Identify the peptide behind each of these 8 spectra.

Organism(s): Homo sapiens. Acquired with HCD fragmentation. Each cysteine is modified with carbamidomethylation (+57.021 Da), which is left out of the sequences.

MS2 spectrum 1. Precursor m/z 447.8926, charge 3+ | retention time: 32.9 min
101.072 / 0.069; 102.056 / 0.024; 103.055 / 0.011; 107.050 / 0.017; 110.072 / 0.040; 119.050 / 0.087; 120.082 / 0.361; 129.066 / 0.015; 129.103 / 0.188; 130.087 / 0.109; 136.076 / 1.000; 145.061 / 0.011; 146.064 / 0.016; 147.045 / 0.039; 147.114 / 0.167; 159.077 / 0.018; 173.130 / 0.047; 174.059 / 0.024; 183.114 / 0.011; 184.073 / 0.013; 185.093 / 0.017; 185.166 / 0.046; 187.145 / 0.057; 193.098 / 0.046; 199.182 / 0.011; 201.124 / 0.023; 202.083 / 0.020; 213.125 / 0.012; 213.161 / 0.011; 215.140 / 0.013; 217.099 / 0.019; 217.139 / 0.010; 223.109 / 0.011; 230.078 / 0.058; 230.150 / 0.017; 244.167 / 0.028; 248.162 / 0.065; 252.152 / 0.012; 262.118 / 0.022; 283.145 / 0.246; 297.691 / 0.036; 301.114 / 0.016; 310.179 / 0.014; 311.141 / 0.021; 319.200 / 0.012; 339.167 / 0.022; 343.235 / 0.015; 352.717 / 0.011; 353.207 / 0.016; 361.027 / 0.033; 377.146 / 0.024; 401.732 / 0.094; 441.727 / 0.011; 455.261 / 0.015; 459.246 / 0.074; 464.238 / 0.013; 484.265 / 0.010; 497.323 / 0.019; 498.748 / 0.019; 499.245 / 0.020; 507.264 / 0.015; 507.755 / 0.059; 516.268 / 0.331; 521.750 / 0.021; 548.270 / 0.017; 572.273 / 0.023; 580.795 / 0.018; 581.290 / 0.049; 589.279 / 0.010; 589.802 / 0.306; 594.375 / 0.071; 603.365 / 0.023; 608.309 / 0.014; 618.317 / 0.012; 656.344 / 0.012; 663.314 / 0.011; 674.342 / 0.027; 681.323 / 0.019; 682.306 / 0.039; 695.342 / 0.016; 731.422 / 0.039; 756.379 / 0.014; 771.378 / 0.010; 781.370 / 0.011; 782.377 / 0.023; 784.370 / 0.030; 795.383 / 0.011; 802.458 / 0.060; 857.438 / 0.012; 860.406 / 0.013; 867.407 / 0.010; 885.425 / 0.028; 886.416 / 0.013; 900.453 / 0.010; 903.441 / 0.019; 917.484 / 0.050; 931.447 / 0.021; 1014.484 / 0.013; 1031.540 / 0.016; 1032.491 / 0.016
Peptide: YFNDAQRQATK
Conf.: 99%
Source protein: Endoplasmic reticulum chaperone BiP (HSPA5, P11021)
Peak identities: 136.08 Y immonium, 120.08 F immonium, 516.27 y9++, 589.80 y10++, 283.15 a2+, 129.10 y1-H2O+, 147.11 y1+, 130.09 y1-NH3+, 401.73 y7++, 459.25 y8++, 101.07 Q immonium, 248.16 y2+, 802.46 y7+, 507.76 y9-NH3++, 230.08 internal ND, 917.48 y8+, 581.29 y10-NH3++, 731.42 y6+, 377.15 internal FND, 603.37 y5+, 262.12 internal FN, 311.14 b2+, 202.08 internal ND-CO, 580.80 y10-H2O++, 230.15 y2-H2O+, 301.11 internal NDA, 507.26 y9-H2O++, 319.20 y3+, 484.27 internal AQRQ, 900.45 y8-NH3+, 589.28 b10-H2O++

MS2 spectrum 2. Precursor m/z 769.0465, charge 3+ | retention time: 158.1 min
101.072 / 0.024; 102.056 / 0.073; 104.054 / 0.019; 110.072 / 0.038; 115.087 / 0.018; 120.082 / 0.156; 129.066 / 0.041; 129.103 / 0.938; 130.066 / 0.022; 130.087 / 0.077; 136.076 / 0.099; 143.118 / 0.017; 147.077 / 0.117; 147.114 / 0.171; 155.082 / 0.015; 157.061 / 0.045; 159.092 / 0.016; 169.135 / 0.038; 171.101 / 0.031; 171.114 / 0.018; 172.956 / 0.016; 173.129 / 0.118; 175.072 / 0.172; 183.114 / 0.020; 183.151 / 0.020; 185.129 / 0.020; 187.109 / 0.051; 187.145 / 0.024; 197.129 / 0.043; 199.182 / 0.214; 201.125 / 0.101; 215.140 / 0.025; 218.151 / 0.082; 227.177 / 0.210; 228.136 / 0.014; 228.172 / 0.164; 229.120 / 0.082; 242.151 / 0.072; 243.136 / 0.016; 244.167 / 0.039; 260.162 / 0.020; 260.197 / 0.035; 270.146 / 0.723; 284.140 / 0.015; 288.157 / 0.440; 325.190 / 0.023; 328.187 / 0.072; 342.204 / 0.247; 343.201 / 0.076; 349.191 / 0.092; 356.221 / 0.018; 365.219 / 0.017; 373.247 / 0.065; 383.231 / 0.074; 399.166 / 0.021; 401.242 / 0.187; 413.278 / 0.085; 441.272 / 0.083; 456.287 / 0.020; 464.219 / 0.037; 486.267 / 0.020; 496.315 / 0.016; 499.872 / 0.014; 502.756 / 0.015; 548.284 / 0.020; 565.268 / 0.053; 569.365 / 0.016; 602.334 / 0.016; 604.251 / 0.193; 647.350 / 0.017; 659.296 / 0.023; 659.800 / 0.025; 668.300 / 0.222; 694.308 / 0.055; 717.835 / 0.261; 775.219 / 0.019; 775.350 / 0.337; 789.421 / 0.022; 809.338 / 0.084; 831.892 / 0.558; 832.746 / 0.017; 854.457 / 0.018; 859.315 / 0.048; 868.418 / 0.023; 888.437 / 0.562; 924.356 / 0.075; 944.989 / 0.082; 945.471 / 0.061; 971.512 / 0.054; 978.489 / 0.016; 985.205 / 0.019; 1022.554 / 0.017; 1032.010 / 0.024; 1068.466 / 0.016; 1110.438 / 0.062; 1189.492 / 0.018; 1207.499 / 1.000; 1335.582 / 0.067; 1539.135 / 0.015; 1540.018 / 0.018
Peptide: [+43.0058]-AKSSILLDVKPWDDETDMAK
Conf.: 90%
Source protein: Elongation factor 1-beta (EEF1B2, P24534)
Peak identities: 1207.50 y10+, 129.10 y1-H2O+, 270.15 internal SSI-H2O, 888.44 y15++, 831.89 y14++, 288.16 internal SSI, 775.35 y13++, 717.84 y12++, 342.20 internal LLD, 668.30 y11++, 199.18 internal IL-CO, 227.18 internal IL, 604.25 y10++, 401.24 internal SSIL, 175.07 internal SS, 147.11 y1+, 228.17 internal VK, 147.08 internal SS-CO, 201.13 y2-NH3+, 349.19 y3+, 809.34 y7+, 441.27 internal LLDV, 218.15 y2+, 229.12 internal LD, 130.09 y1-NH3+, 343.20 internal DVK, 924.36 y8+, 102.06 E immonium, 328.19 internal LDV, 1335.58 y11+, 1110.44 y9+, 694.31 y6+, 565.27 y5+, 157.06 internal SS-H2O, 464.22 y4+, 659.80 y11-H2O++ isotope, 1032.01 y18++, 659.30 y11-H2O++, 399.17 internal PWD, 456.29 internal LDVK, 104.05 M immonium, 854.46 b8-NH3+, 1189.49 y10-H2O+, 159.09 W immonium, 284.14 internal PW

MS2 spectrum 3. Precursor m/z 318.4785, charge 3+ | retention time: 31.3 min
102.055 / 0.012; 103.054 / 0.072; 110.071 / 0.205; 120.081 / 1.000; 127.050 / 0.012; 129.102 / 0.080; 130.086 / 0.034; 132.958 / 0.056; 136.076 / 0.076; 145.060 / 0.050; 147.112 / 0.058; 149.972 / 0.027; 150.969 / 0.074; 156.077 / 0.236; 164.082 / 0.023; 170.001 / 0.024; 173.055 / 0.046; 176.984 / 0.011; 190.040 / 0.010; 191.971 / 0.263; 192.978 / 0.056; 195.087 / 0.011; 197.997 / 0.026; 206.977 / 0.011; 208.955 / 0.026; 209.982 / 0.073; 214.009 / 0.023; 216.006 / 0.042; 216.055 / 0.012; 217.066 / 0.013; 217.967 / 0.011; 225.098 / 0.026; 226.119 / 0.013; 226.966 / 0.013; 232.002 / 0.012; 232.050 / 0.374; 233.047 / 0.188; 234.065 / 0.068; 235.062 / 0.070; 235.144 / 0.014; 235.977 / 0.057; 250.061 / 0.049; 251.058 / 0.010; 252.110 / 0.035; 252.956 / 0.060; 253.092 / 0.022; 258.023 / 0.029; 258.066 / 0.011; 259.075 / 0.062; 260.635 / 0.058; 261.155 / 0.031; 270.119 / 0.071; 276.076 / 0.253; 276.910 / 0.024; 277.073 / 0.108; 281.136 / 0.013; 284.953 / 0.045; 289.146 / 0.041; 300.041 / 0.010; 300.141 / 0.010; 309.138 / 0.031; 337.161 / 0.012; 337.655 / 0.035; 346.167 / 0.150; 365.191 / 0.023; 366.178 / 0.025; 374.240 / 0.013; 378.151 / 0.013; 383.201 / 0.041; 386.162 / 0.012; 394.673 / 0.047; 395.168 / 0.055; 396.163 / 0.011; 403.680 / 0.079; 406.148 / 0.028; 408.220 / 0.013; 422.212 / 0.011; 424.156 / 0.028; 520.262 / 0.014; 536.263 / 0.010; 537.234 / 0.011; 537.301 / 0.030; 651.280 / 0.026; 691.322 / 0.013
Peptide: FN[+0.9840]GGGHINH
Conf.: 99%
Source protein: Superoxide dismutase [Mn], mitochondrial (SOD2, P04179)
Peak identities: 120.08 F immonium, 156.08 y1+, 110.07 H immonium, 346.17 y7++, 403.68 y8++, 270.12 y2+, 260.64 y4++, 395.17 y8-NH3++, 145.06 internal N[+0.9840]G-CO, 173.06 internal N[+0.9840]G, 289.15 y5++, 383.20 y3+, 337.66 y7-NH3++, 252.11 y2-H2O+, 366.18 y3-NH3+, 365.19 y3-H2O+, 253.09 y2-NH3+, 520.26 y4+, 691.32 y7+, 127.05 y2-NH3++, 195.09 internal GH, 422.21 internal GHIN

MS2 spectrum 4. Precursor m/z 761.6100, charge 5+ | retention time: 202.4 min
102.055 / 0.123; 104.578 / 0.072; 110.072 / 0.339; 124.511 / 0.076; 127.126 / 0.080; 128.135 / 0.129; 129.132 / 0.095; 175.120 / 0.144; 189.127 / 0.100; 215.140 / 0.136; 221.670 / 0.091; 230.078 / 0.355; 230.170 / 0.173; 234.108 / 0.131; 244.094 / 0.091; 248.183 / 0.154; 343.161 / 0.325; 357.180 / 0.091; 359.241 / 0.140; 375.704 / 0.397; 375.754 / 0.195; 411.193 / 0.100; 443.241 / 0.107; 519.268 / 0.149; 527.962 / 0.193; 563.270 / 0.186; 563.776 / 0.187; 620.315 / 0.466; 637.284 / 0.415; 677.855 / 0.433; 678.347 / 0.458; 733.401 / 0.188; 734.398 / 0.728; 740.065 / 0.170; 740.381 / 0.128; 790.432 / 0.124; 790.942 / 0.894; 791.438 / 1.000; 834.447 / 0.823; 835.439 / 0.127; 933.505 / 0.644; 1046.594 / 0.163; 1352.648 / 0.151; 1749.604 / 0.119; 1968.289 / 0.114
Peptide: TKSGNTFRPEVHLLPPPSEELALNELVTLTCLAR selected as M+1
Conf.: 85%
Could also be: something else (prob. 15%)
Peak identities: 791.44 b14++ isotope, 790.94 b14++, 834.45 y7+, 734.40 b13++, 933.51 y8+, 620.32 y5+, 677.86 b12++, 637.28 internal PPPSEE, 110.07 H immonium, 733.40 y6+, 1046.59 y9+, 519.27 y4+, 175.12 y1+, 359.24 y3+, 215.14 internal TL, 102.06 E immonium, 357.18 b4-NH3+, 244.09 internal NE

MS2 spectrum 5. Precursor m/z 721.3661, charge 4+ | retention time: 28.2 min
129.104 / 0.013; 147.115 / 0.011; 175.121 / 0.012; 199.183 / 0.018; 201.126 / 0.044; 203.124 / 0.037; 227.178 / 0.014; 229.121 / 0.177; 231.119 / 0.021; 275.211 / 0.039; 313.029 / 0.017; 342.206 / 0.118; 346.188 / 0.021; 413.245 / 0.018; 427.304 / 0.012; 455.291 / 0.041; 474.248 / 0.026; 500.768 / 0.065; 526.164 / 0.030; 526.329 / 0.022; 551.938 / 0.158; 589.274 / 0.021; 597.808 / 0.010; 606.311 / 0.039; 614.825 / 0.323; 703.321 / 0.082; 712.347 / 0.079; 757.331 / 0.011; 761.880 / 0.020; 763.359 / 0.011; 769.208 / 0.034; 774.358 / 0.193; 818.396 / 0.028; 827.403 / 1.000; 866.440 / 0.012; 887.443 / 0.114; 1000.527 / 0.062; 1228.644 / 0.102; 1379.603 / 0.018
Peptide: LGTTYSCVGVFQQGRVEILANDQGNR
Conf.: 90%
Peak identities: 614.83 y11++, 774.36 y7+, 342.21 internal VEI, 887.44 y8+, 1228.64 y11+, 703.32 y6+, 500.77 y9++, 1000.53 y9+, 455.29 internal VEIL, 606.31 y11-NH3++, 474.25 y4+, 589.27 y5+, 346.19 y3+, 175.12 y1+, 757.33 y7-NH3+

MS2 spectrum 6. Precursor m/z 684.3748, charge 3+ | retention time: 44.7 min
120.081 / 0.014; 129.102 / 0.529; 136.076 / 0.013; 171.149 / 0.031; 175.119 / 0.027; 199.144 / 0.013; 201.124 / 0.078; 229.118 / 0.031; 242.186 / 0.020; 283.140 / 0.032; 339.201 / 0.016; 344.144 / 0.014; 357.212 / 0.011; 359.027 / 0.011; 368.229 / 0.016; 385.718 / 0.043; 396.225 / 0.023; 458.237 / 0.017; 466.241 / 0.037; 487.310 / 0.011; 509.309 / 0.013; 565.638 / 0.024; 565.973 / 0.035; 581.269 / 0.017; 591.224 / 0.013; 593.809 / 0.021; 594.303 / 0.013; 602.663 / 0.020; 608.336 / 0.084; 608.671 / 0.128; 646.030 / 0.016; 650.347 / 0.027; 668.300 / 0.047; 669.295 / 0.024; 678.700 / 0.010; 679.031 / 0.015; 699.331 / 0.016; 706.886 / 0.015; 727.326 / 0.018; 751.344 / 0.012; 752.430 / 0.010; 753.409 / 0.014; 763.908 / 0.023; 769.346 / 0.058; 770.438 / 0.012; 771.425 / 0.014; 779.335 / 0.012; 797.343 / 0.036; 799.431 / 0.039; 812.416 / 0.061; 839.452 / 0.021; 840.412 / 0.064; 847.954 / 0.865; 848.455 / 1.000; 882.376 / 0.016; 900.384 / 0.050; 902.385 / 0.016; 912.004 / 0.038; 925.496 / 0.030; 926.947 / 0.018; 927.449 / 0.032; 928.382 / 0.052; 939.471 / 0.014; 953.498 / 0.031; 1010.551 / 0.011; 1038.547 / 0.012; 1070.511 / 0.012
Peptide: DLKPANILVMGEGPERGRV
Conf.: 99%
Peak identities: 848.46 y16++ isotope, 847.95 y16++, 608.67 y17+++ isotope, 608.34 y17+++, 201.12 a2+, 385.72 y7++, 799.43 y15++, 912.00 y17++, 565.97 y16+++ isotope, 283.14 internal PAN, 229.12 b2+, 650.35 y12++, 565.64 y16+++, 763.91 y14++, 396.23 internal PANI, 839.45 y16-NH3++, 593.81 y11++, 339.20 b3-H2O+, 646.03 y18+++, 706.89 y13++, 679.03 p-NH3+++ isotope, 753.41 y7-NH3+, 939.47 y9-NH3+, 509.31 internal PANIL, 1070.51 y10-NH3+, 357.21 b3+, 487.31 y4+, 678.70 p-NH3+++, 752.43 b7+

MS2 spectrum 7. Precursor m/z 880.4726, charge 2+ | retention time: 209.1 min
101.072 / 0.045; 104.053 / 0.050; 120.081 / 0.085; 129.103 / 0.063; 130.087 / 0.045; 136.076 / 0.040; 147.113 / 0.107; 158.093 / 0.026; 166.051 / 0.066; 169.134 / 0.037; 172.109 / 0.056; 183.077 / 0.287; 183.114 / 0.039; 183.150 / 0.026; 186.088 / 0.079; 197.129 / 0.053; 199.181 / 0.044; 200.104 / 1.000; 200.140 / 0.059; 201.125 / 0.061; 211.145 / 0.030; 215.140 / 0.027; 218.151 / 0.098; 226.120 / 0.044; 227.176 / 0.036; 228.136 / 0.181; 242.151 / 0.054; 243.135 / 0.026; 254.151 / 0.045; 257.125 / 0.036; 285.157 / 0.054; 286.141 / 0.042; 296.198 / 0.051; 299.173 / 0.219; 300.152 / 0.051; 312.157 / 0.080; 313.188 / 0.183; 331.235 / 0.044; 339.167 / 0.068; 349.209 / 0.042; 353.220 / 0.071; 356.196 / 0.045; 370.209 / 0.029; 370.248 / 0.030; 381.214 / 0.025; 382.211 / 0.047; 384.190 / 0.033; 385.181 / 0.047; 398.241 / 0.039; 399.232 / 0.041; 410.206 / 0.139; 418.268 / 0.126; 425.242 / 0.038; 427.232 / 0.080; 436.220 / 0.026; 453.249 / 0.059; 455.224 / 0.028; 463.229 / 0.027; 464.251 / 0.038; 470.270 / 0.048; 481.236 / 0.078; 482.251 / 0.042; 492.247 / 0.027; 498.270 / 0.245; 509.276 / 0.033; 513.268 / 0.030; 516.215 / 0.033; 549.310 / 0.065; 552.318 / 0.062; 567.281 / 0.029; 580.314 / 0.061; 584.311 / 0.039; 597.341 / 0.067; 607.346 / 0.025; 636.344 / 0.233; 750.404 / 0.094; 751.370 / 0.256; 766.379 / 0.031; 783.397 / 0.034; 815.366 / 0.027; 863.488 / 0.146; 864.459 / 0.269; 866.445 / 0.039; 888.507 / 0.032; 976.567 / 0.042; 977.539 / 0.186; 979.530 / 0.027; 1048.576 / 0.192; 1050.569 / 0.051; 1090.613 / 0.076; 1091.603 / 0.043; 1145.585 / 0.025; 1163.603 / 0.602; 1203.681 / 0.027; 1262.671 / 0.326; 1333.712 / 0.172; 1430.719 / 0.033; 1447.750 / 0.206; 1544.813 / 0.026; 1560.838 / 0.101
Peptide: AQLNAVDALIDSMSLAK
Conf.: 99%
Source protein: X-ray repair cross-complementing protein 5 (XRCC5, P13010)
Peak identities: 200.10 b2+, 1163.60 y11+, 1262.67 y12+, 183.08 b2-NH3+, 864.46 y8+, 751.37 y7+, 498.27 b5+, 636.34 y6+, 299.17 internal LNA, 1447.75 y14+, 1048.58 y10+, 977.54 y9+, 313.19 b3+, 228.14 internal LN, 1333.71 y13+, 410.21 b4-NH3+, 418.27 y4+, 147.11 y1+, 1560.84 y15+, 218.15 y2+, 427.23 b4+, 186.09 internal NA, 597.34 b6+, 549.31 y5+, 129.10 y1-H2O+, 201.13 y2-NH3+, 580.31 b6-NH3+, 200.14 y2-H2O+, 172.11 a2+, 242.15 internal QL, 285.16 internal NAV, 104.05 M immonium, 101.07 Q immonium, 356.20 internal QLN, 130.09 y1-NH3+, 199.18 internal LI-CO, 331.24 y3+, 286.14 internal AVD, 398.24 internal LNAV, 227.18 internal LI, 783.40 b8+, 1430.72 y14-NH3+, 766.38 b8-NH3+, 158.09 internal NA-CO, 1145.59 y11-H2O+

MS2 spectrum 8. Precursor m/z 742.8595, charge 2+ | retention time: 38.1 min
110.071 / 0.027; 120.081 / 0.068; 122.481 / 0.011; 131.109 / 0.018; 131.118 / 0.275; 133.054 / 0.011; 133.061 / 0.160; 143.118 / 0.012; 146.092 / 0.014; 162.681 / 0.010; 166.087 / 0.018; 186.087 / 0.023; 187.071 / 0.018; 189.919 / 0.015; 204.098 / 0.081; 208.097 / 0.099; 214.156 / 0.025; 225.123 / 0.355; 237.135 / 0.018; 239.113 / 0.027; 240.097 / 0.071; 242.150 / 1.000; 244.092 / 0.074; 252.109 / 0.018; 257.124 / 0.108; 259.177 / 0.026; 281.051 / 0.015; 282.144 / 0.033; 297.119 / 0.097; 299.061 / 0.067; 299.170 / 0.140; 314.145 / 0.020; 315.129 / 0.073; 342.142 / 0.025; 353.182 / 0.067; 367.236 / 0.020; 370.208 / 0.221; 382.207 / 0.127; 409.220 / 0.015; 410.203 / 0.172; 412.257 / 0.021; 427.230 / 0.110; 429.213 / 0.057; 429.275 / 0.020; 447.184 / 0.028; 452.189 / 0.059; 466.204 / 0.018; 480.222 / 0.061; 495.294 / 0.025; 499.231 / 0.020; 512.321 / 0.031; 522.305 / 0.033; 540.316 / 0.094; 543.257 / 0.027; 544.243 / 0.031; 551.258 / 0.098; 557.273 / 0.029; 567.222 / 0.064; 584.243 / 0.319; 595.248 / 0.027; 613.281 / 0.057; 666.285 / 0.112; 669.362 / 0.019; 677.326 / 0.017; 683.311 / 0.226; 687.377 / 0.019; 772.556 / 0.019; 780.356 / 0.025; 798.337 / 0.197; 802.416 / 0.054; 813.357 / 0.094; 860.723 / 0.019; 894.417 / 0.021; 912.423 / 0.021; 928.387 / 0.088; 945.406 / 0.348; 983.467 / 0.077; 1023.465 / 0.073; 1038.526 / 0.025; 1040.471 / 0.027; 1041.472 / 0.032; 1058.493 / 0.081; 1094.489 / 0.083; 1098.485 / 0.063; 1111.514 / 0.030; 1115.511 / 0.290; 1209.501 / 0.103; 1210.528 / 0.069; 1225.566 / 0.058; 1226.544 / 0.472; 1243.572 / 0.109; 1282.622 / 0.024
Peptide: IQQGLFDVHNEAN
Conf.: 99%
Source protein: Ras-related protein Rab-2B (RAB2B, Q8WUD1)
Peak identities: 242.15 b2+, 1226.54 y11-NH3+, 225.12 b2-NH3+, 945.41 y8+, 584.24 y5+, 1115.51 y10+, 683.31 y6+, 370.21 b3+, 798.34 y7+, 410.20 b4-NH3+, 133.06 y1+, 299.17 internal QGL, 666.29 y6-NH3+, 427.23 b4+, 1243.57 y11+, 257.12 internal QQ, 540.32 b5+, 928.39 y8-NH3+, 204.10 y2+, 1058.49 y9+, 244.09 internal NE, 315.13 y3-H2O+, 120.08 F immonium, 353.18 b3-NH3+, 567.22 y5-NH3+, 1098.49 y10-NH3+, 480.22 internal VHNE, 452.19 internal HNEA, 1225.57 y11-H2O+, 613.28 y11-H2O++, 802.42 b7+, 522.31 b5-H2O+, 1041.47 y9-NH3+, 512.32 a5+, 447.18 y4+, 1040.47 y9-H2O+, 110.07 H immonium, 214.16 a2+, 186.09 y2-H2O+, 314.15 internal QQG, 499.23 internal FDVH, 687.38 b6+, 252.11 internal HN, 237.14 internal VH, 466.20 internal DVHN, 187.07 y2-NH3+, 409.22 b4-H2O+